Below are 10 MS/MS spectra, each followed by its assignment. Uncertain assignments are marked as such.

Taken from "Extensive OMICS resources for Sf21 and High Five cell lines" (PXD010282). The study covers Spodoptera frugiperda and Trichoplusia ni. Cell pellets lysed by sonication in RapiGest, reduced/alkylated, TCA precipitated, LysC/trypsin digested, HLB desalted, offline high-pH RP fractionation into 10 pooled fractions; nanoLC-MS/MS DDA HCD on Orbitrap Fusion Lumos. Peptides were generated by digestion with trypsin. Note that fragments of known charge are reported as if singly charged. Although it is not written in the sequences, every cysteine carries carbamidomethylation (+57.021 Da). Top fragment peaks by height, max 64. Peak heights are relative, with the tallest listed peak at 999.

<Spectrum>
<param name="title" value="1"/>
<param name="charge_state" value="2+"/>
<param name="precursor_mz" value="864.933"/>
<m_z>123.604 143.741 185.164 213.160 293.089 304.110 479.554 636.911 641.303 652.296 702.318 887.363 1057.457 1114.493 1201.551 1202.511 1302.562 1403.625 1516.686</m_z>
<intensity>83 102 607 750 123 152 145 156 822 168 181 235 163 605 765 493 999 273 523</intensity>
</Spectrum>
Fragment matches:
y5 641.303
y7 +MD 887.363
y9 +GI 1057.457
y10 +G 1114.493
y12 +TS 1302.562
y13 +T 1403.625
y13(2+) 702.318
y14 +L 1516.686
b2 +LV 213.160
a2 185.164
Leading candidate: LVLTTSGGIMDHEEAR (probable)
PTMs: none; Formula: C72H121N21O26S; Calculated mass: 1727.8512 Da; Intensity explained: 70%; Cleavage: one end was not made by the enzyme

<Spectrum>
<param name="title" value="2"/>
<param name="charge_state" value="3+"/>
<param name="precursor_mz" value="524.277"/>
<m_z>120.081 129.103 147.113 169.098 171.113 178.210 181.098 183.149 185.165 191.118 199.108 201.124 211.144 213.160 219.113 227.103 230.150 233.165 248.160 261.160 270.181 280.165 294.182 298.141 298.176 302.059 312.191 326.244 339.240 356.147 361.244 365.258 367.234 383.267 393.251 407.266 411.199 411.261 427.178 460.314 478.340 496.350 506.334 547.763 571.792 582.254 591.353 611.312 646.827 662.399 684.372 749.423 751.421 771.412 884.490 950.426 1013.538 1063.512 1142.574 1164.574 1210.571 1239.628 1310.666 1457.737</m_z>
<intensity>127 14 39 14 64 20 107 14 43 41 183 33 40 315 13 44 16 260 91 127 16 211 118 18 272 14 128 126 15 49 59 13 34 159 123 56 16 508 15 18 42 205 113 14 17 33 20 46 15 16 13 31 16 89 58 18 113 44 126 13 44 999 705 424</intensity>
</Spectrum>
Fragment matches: no ion series assigned
Leading candidate: unassigned

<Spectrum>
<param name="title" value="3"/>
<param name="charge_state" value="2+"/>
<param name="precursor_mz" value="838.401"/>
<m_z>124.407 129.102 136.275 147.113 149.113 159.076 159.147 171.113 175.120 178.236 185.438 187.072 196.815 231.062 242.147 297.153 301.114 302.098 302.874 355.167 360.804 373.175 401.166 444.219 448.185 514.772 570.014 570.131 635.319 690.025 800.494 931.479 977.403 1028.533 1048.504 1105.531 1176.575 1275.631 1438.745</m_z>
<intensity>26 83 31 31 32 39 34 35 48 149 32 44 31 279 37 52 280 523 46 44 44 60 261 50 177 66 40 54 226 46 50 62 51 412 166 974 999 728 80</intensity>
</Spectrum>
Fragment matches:
y1 +R 175.120
y5 635.319
y10 1048.504
y11 +G 1105.531
y12 +A 1176.575
y13 +V 1275.631
b2 +N(deam)D 231.062
b3 +A 302.098
b4 +V 401.166
a4 373.175
int(DA-CO) 159.076
int(AV) 171.113
int(DA) 187.072
Leading candidate: N(deam)DAVVAGGGAIDMEISR (probable)
PTMs: deamidation on N1; Formula: C68H114N20O27S; Calculated mass: 1674.7883 Da; Intensity explained: 68%

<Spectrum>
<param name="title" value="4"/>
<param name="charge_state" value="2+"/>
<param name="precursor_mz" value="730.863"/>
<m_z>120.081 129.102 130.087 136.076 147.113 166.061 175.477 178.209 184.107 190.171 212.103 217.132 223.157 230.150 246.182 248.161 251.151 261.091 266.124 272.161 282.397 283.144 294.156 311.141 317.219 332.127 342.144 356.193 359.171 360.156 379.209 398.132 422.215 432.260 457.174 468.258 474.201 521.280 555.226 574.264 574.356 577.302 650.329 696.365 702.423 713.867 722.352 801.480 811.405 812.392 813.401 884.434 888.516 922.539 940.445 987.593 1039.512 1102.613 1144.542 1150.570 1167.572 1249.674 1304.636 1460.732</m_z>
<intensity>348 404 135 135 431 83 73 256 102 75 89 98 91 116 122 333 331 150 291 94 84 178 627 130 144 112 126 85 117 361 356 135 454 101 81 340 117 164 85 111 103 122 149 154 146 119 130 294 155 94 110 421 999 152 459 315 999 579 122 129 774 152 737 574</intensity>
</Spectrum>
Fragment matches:
y1 +K 147.113
y2 +V 246.182
y3 +A 317.219
y5 +ME 577.302
y7 +YA 811.405
y8 +E 940.445
y9 +V 1039.512
y10 +Q 1167.572
y11 +H 1304.636
b2 +(carb)-LH 294.156
b3 +Q 422.215
b4 +V 521.280
b5 +E 650.329
b7 +YA 884.434
y1-NH3 130.087
a1 129.102
precursor-NH3(2+) 722.352
precursor 1460.732
int(ME) 261.091
int(HQ) 266.124
int(AME) 332.127
imm(Y) 136.076
Leading candidate: (carb)-LHQVEYAMEAVK (probable)
PTMs: carbamylation on the N-terminus; Formula: C64H101N17O20S; Calculated mass: 1459.7130 Da; Intensity explained: 49%

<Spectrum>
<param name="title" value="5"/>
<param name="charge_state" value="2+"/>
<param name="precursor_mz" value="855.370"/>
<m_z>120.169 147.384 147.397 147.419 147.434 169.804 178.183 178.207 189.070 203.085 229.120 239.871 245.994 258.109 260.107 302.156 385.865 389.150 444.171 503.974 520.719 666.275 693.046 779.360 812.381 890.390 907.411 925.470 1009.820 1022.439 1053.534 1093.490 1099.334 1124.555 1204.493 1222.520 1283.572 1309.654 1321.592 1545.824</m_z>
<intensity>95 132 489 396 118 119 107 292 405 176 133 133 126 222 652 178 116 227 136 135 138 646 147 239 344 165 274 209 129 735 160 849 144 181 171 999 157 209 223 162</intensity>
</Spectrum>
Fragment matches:
y5 666.275
y6 +L 779.360
y7 +Q 907.411
y8 +D 1022.439
y9 +A 1093.490
y10 +E 1222.520
y11 +V 1321.592
b2 +MG 189.070
b3 +A 260.107
b4 +E 389.150
y7-NH3 890.390
int(EV) 229.120
int(GAE) 258.109
int(EADQ) 444.171
Leading candidate: MGAEVEADQLGDEW(diox)K (probable)
PTMs: dioxidation on W14; Formula: C71H108N18O29S; Calculated mass: 1708.7250 Da; Intensity explained: 55%

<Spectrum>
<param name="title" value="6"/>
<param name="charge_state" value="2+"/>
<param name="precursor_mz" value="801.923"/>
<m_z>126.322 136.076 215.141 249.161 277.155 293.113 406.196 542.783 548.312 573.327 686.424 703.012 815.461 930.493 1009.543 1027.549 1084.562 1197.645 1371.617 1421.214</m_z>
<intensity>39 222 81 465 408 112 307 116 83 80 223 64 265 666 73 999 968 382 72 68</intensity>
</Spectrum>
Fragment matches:
y5 573.327
y6 +I 686.424
y7 +E 815.461
y8 +N(deam) 930.493
y9 +P 1027.549
y10 +G 1084.562
y10(2+) 542.783
y11 +L 1197.645
b2 +LY 277.155
b3 +E 406.196
y9-H2O 1009.543
a2 249.161
int(YE) 293.113
imm(Y) 136.076
Leading candidate: LYELGPN(deam)EIGELVR (secure)
PTMs: deamidation on N7; Formula: C72H115N17O24; Calculated mass: 1601.8301 Da; Intensity explained: 93%

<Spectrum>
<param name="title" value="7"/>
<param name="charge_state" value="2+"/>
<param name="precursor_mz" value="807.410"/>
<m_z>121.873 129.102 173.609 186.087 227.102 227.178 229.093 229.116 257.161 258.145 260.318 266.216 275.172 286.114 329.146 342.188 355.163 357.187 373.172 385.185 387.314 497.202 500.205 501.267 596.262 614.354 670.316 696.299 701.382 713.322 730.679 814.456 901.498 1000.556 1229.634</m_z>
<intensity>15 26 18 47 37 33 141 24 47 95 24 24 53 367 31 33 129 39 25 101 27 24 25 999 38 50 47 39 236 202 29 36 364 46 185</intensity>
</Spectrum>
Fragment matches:
y2 +QK 275.172
y4 +PE 501.267
y5 +L 614.354
y6 +S 701.382
y7 +I 814.456
y8 +S 901.498
y9 +V 1000.556
y11 +DN 1229.634
b2 +(carb)-GQ 229.093
b3 +G 286.114
b4 +V 385.185
b5 +D 500.205
b7 +NV 713.322
y1-H2O 129.102
y2-H2O 257.161
y2-NH3 258.145
b7-NH3 696.299
a4 357.187
int(QG) 186.087
int(PE) 227.102
int(VDN) 329.146
int(PEQ) 355.163
Leading candidate: (carb)-GQGVDNVSISLPEQK (probable)
PTMs: carbamylation on the N-terminus; Formula: C67H112N20O26; Calculated mass: 1612.8057 Da; Intensity explained: 90%

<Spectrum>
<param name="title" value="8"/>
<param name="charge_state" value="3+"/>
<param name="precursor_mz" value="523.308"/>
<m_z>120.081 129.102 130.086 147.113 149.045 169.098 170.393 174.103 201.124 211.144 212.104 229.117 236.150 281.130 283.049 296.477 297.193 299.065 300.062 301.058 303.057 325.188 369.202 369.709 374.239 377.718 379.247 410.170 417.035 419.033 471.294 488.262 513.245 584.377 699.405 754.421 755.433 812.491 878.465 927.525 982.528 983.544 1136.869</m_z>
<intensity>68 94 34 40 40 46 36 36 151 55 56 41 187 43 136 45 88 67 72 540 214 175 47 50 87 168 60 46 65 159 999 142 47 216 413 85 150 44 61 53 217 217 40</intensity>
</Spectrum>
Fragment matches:
y1 +K 147.113
y4 +GGI 374.239
y5 +P 471.294
y5(2+) 236.150
y6 +I 584.377
y7 +D 699.405
y8 +I 812.491
y9 +D 927.525
b3 +KLH 379.247
b6 +LFD 754.421
b6(2+) 377.718
b8 +ID 982.528
y1-H2O 129.102
y1-NH3 130.086
b6-NH3(2+) 369.202
int(DI-CO) 201.124
int(IP) 211.144
int(PGG) 212.104
int(DI) 229.117
int(IPGG) 325.188
int(HLFD) 513.245
imm(F) 120.081
Leading candidate: KLHLFDIDIPGGIK with an M+2 precursor (secure)
PTMs: none; Formula: C74H120N18O19; Calculated mass: 1564.8977 Da; Intensity explained: 59%

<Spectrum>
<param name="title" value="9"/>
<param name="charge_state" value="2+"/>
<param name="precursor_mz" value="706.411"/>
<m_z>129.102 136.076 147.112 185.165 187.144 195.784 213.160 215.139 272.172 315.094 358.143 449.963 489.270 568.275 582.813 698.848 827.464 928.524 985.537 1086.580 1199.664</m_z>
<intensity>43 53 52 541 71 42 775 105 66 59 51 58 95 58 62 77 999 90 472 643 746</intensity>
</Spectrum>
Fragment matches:
y1 +K 147.112
y4 +N(deam)NL 489.270
y7 +PLQ 827.464
y8 +T 928.524
y9 +G 985.537
y10 +T 1086.580
y11 +L 1199.664
b2 +IV 213.160
y1-H2O 129.102
a2 185.165
int(LT-CO) 187.144
int(LT) 215.139
int(PLQN(deam)N) 568.275
Leading candidate: IVLTGTPLQN(deam)NLK (uncertain) or IVLTGTPLQNN(deam)LK (outside chance)
Positional isomers that this scan does not fully resolve.

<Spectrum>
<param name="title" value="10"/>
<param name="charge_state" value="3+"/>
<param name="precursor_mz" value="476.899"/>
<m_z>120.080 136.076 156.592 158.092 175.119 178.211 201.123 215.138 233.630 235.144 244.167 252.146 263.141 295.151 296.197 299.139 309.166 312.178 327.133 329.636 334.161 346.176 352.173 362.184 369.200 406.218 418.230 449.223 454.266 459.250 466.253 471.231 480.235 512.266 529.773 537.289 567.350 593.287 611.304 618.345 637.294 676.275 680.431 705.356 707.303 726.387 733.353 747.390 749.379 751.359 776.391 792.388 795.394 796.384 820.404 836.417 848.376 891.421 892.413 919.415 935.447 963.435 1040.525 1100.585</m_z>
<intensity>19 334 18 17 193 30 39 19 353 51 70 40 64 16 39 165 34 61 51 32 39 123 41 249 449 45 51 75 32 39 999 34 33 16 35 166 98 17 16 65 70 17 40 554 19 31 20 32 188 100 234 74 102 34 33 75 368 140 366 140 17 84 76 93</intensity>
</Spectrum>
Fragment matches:
y1 +R 175.119
y2 +H 312.178
y2(2+) 156.592
y3 +G 369.200
y4 +P 466.253
y4(2+) 233.630
y5 +A 537.289
y6 +D(al) 676.275
b2 +YY 327.133
b8 963.435
y1-NH3 158.092
y2-NH3 295.151
y3-NH3 352.173
y4-NH3 449.223
y6-H2O(2+) 329.636
a2 299.139
a8 935.447
int(VT) 201.123
int(TI) 215.138
int(YV-CO) 235.144
int(YV) 263.141
imm(Y) 136.076
Leading candidate: YYVTIIDAPGHR + an aluminium ion in place of three protons (+23.958 Da) (site open) (probable)